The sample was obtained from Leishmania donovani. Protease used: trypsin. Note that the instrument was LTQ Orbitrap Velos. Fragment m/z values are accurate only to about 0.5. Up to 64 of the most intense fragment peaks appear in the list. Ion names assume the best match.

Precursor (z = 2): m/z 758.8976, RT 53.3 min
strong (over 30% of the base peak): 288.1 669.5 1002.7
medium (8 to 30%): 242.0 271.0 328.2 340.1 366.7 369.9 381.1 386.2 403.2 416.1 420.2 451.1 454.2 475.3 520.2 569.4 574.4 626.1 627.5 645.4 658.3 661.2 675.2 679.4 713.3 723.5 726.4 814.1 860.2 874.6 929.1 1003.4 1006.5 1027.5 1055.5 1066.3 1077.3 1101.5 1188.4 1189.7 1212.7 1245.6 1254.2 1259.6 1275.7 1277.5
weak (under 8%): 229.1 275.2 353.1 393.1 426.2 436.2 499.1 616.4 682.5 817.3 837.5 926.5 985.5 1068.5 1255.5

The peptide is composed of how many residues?
The peptide is 14 residues long.

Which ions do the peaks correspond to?
y2-NH3 = 229.1, b2 = 242.0, b4 = 416.1, y4 = 475.3, y5 = 574.4, y6 = 645.4, y8 = 874.6, b9-NH3 = 926.5, y9-NH3 = 985.5, y9 = 1002.7, y10 = 1101.5, y11 = 1188.4, y12 = 1275.7

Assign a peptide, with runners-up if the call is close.
* LQSSVQNDAVTQAR (0.99)

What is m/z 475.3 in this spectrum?
The ion observed at m/z 475.3 is y4. It represents the last 4 residues (TQAR), charge 1+.